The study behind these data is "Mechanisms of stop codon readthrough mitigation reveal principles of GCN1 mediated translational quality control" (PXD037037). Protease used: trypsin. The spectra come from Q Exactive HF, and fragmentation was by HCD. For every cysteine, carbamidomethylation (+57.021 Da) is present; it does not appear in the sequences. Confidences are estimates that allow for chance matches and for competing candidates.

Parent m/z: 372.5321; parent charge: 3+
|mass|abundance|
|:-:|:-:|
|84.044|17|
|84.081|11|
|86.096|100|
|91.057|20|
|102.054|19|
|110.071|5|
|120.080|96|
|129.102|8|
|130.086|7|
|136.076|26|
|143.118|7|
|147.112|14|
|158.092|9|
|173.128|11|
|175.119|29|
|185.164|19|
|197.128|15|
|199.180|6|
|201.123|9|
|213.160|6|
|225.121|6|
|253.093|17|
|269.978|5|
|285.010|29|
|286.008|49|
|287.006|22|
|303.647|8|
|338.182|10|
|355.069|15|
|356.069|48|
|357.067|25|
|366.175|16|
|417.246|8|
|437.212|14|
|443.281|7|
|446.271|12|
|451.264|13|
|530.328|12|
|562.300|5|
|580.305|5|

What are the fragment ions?
84.044 is imm. E-H2O, 86.096 is imm. L/I, 102.054 is imm. E, 110.071 is imm. H, 136.076 is imm. Y, 158.092 is y1-NH3, 175.119 is y1, 253.093 is b2, 338.182 is y2, 366.175 is b3, 437.212 is b4, 451.264 is y3, 562.300 is y4-H2O, 580.305 is y4

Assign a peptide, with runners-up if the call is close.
{"DHIAVELYR": "99%"}

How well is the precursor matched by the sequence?
Calc. m/z 372.5330, error -2.4 ppm.

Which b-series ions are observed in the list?
b2, b3 and b4.